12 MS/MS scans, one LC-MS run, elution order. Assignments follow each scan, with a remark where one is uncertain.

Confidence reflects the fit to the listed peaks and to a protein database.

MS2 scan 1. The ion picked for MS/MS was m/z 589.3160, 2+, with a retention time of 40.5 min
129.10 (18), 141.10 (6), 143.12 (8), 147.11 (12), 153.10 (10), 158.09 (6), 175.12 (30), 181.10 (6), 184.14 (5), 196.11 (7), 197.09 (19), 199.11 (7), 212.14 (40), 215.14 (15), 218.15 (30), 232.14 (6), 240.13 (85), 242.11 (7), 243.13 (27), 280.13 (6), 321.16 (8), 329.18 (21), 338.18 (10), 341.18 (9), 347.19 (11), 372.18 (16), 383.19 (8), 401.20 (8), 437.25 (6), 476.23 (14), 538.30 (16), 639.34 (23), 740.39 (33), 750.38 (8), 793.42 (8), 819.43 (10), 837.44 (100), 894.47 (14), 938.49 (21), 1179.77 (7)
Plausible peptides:
1. [Delta:H(2)C(2)]-VNTPTTTVYR [85%]
PTMs: an acetaldehyde adduct on the N-terminus
Protein match: Threonine--tRNA ligase 1, cytoplasmic (TARS1, P26639)
Protein's organism: Homo sapiens
Marked peaks: y1-NH3 158.09, y1 175.12, int(TP-H2O) 181.10, int(TP) 199.11, a2 212.14, b2 240.13, y2-NH3 321.16, y2 338.18, b3 341.18, int(TPTT) 401.20, y3 437.25, y4 538.30, y5 639.34, y6 740.39, y7-H2O 819.43, y7 837.44, y8 938.49

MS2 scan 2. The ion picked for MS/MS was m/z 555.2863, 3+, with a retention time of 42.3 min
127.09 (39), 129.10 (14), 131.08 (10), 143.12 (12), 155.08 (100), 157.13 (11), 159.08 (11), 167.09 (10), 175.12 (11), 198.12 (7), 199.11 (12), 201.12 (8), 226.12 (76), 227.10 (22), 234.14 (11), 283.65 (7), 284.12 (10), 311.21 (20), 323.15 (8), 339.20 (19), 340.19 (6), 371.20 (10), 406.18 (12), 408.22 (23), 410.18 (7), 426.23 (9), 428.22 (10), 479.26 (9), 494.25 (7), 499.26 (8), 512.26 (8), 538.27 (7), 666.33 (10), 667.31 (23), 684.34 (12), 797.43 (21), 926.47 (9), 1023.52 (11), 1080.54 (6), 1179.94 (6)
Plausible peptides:
1. [Delta:H(2)C(2)]-AGAISASGPELQGAGHSK [90%]
PTMs: an acetaldehyde adduct on the N-terminus
Protein match: Neuroblast differentiation-associated protein AHNAK (AHNAK, Q09666)
Protein's organism: Homo sapiens
Marked peaks: a2 127.09, y1-H2O 129.10, int(SA-CO) 131.08, b2 155.08, int(SA) 159.08, a3 198.12, int(PE-CO) 199.11, int(IS) 201.12, b3 226.12, int(PE) 227.10, y2 234.14, int(GPE) 284.12, a4 311.21, int(GAGH) 323.15, b4 339.20, int(PEL) 340.19, y3 371.20, b5-H2O 408.22, b5 426.23, y4 428.22, b6-H2O 479.26, y5 499.26, y10(2+) 512.26, y6-H2O 538.27, y7-H2O 666.33, y7-NH3 667.31, y7 684.34, y8 797.43, y9 926.47, y10 1023.52, y11 1080.54

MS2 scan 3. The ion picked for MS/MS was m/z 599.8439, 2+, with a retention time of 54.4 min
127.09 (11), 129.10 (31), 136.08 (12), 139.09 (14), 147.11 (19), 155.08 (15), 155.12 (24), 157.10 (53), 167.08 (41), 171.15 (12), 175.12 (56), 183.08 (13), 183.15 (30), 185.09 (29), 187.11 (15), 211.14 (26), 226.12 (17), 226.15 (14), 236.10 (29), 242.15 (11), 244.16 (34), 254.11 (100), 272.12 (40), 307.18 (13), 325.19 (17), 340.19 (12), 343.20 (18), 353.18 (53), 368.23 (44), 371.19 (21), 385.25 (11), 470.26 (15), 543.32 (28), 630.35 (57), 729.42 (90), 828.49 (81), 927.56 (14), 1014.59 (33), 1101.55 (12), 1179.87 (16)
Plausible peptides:
1. [Delta:H(2)C(2)]-ASSVVVSGTPIR [90%]
PTMs: an acetaldehyde adduct on the N-terminus
Protein match: Fumarylacetoacetase (FAH, P16930)
Protein's organism: Homo sapiens
Marked peaks: a2 157.10, b2-H2O 167.08, y1 175.12, int(PI-CO) 183.15, b2 185.09, int(SV) 187.11, int(PI) 211.14, b3-H2O 254.11, b3 272.12, a4 343.20, b4-H2O 353.18, y3-NH3 368.23, b4 371.19, y3 385.25, b5 470.26, y5 543.32, y6 630.35, y7 729.42, y8 828.49, y9 927.56, y10 1014.59

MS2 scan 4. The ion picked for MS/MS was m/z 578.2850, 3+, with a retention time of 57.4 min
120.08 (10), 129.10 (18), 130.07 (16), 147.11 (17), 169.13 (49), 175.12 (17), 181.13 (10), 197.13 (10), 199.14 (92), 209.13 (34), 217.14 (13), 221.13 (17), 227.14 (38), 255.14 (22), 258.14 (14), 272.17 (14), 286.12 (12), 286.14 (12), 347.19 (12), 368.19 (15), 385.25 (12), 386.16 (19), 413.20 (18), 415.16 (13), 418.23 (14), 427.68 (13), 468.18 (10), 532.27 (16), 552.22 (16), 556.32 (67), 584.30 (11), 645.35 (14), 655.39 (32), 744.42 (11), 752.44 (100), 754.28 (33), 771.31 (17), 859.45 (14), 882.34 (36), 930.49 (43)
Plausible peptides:
1. [Delta:H(2)C(2)]-MQEHSDQVPVGNIPR [90%]
PTMs: an acetaldehyde adduct on the N-terminus
Protein match: DNA replication licensing factor MCM7 (MCM7, P33993)
Protein's organism: Homo sapiens
Marked peaks: a1 130.07, int(VP-CO) 169.13, y1 175.12, int(VP) 197.13, y2-NH3 255.14, y2 272.17, b2 286.12, int(PVGN) 368.19, y3 385.25, b3 415.16, int(HSDQ) 468.18, b4 552.22, y5 556.32, y6 655.39, y7 752.44, b6 754.28, b7 882.34

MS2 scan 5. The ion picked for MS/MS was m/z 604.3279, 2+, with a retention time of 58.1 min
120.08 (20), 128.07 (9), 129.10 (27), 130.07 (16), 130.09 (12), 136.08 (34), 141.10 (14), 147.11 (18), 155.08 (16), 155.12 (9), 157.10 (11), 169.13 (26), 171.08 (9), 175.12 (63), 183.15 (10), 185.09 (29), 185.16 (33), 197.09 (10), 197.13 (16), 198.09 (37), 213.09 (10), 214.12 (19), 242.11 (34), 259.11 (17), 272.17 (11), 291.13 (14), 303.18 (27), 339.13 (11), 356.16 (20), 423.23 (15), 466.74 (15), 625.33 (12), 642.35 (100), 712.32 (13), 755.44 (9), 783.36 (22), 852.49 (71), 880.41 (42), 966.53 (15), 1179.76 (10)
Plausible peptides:
1. [Delta:H(2)C(2)]-TNNPLPLEQR [80%]
Marked peaks: b1 128.07, y1 175.12, a2 214.12, b2 242.11, y2 303.18, b3-NH3 339.13, b3 356.16, y5-NH3 625.33, y5 642.35, y6 755.44, y7 852.49, y8 966.53

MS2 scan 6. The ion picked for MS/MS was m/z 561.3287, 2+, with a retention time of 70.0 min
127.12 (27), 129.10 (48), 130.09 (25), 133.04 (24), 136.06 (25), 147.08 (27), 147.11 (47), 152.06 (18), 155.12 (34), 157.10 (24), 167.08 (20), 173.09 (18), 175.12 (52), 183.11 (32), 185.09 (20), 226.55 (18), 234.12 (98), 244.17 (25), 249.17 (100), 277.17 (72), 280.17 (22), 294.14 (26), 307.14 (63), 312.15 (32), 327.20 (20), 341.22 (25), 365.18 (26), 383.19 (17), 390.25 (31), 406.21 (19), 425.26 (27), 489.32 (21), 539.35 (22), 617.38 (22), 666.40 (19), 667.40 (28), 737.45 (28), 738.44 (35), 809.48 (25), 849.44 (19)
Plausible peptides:
1. [Delta:H(2)C(2)]-LHIVQVVC[Carbamidomethyl]K [85%]
PTMs: an acetaldehyde adduct on the N-terminus and carbamidomethylation on C8
Protein match: Chloride intracellular channel protein 1 (CLIC1, O00299)
Protein's organism: Homo sapiens
Marked peaks: y1-H2O 129.10, y1-NH3 130.09, immonium C(cam) 133.04, y1 147.11, a2 249.17, b2 277.17, y2 307.14, int(VQV) 327.20, int(IVQ) 341.22, b3 390.25, y3 406.21, b4 489.32, b5 617.38

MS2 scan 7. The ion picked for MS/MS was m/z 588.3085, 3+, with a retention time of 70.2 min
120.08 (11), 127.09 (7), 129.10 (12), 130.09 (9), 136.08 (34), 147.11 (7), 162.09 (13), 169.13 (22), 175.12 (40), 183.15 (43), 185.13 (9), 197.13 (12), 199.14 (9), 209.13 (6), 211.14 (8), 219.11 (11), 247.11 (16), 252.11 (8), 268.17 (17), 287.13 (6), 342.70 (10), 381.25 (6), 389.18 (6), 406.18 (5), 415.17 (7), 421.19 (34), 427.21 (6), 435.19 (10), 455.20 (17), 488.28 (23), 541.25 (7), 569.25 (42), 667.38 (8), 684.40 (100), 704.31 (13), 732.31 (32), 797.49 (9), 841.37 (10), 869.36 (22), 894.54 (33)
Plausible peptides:
1. [Delta:H(2)C(2)]-YGAHNYHPLPVALER [90%]
PTMs: an acetaldehyde adduct on the N-terminus
Protein match: Ornithine aminotransferase, mitochondrial (OAT, P04181)
Protein's organism: Homo sapiens
Marked peaks: immonium Y 136.08, a1 162.09, int(PV-CO) 169.13, y1 175.12, int(PL-CO) 183.15, int(AL) 185.13, int(PV) 197.13, y3(2+) 209.13, int(PL) 211.14, a2 219.11, b2 247.11, int(HN) 252.11, int(PVA) 268.17, y2-NH3 287.13, y6(2+) 342.70, int(LPVA) 381.25, int(HNY) 415.17, a4 427.21, b7(2+) 435.19, b4 455.20, y4 488.28, a5 541.25, b5 569.25, y6-NH3 667.38, y6 684.40, a6 704.31, b6 732.31, y7 797.49, a7 841.37, b7 869.36, y8 894.54

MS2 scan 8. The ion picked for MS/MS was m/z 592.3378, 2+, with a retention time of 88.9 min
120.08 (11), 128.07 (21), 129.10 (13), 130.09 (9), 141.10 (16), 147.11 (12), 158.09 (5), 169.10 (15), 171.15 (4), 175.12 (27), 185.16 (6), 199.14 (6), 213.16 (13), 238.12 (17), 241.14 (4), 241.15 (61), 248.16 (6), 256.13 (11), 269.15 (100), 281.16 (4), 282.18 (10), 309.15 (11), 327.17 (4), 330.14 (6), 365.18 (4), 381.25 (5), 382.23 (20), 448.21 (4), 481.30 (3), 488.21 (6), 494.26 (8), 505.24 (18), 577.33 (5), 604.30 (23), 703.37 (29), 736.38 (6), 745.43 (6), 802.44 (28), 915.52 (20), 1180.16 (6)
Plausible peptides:
1. [Delta:H(2)C(2)]-IEIVVVGTGDR [85%]
PTMs: an acetaldehyde adduct on the N-terminus
Protein match: NADH dehydrogenase [ubiquinone] 1 alpha subcomplex assembly factor 3 (NDUFAF3, Q9BU61)
Protein's organism: Homo sapiens
Marked peaks: y1-NH3 158.09, int(VV-CO) 171.15, y1 175.12, int(IV-CO) 185.16, int(VV) 199.14, int(IV) 213.16, a2 241.15, b2 269.15, y3-NH3 330.14, b3 382.23, y4 448.21, b4 481.30, y5-NH3 488.21, y5 505.24, y6 604.30, y7 703.37, y8 802.44, y9 915.52

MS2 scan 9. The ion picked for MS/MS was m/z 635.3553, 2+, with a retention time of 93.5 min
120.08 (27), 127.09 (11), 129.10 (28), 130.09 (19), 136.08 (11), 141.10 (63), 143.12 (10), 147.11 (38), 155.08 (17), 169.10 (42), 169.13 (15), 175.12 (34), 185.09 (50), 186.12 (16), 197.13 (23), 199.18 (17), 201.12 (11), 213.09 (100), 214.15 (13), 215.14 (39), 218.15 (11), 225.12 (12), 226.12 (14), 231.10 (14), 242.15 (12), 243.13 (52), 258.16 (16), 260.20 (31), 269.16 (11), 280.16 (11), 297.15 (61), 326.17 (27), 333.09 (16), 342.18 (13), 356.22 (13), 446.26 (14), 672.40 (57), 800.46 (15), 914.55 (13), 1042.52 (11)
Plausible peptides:
1. [Delta:H(2)C(2)]-AAQLATEIADIK [40%]
Marked peaks: y1-H2O 129.10, y1-NH3 130.09, a2 141.10, y1 147.11, b2 169.10, y2 260.20, a3 269.16, b3 297.15, y4 446.26

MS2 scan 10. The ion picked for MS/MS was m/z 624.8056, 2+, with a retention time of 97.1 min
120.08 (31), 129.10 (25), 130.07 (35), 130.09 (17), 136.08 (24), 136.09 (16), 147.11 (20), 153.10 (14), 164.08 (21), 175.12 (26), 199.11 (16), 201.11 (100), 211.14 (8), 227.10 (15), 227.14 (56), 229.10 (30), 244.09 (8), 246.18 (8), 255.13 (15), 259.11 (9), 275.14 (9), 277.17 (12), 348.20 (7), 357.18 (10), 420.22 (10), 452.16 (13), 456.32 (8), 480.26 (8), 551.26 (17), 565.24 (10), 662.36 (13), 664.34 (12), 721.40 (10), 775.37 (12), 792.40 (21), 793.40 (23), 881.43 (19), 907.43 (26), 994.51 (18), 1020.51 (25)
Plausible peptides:
1. [Delta:H(2)C(2)]-AMLDQLMGTSR [80%]
Marked peaks: y1 175.12, a2 201.11, b2 229.10, int(LDQ) 357.18, y4 420.22, y5 551.26, y6 664.34, y7-NH3 775.37, y7 792.40, y8 907.43, y9 1020.51

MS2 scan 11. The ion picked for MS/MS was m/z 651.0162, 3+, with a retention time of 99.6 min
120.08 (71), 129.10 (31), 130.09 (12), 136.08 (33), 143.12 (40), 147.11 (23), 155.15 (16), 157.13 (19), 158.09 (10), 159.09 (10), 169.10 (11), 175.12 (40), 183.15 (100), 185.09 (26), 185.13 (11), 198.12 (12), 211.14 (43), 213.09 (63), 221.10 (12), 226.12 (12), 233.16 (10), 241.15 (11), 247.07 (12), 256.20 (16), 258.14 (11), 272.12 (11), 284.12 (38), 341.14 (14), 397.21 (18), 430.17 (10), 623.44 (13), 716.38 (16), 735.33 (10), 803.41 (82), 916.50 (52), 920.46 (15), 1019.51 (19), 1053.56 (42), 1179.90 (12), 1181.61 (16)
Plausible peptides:
1. [Delta:H(2)C(2)]-IAQNFGLQHLSSGHFLR [35%]
Marked peaks: immonium F 120.08, y1-NH3 158.09, y1 175.12, a2 183.15, b2 211.14, y6 716.38, y7 803.41, y8 916.50, y9 1053.56, y10 1181.61

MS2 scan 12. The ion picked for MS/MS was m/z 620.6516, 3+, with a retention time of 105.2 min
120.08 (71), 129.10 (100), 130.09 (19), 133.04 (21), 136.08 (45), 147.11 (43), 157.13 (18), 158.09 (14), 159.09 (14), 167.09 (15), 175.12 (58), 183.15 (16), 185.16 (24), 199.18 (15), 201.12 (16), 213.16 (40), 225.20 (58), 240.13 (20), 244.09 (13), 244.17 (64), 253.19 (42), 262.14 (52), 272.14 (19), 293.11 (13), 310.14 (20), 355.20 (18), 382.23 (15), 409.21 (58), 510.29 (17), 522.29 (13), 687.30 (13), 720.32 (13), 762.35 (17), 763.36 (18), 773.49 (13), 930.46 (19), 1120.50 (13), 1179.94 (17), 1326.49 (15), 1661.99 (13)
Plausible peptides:
1. [Delta:H(2)C(2)]-ILEQYEKPLSEMEPK [90%]
PTMs: an acetaldehyde adduct on the N-terminus
Protein match: Rho guanine nucleotide exchange factor 10 (ARHGEF10, O15013)
Protein's organism: Homo sapiens
Marked peaks: y1-H2O 129.10, y1-NH3 130.09, immonium Y 136.08, y1 147.11, a2 225.20, y2 244.17, b2 253.19, y3-H2O 355.20, b3 382.23, b4 510.29, int(PLSEME) 687.30, y6 720.32, y8 930.46

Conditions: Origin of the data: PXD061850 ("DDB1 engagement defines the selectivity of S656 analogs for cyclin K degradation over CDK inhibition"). This sample is of Homo sapiens origin. The sample: strain: OCI-AML5; material: cells. Digest: trypsin. Setup: Q Exactive HF, HCD.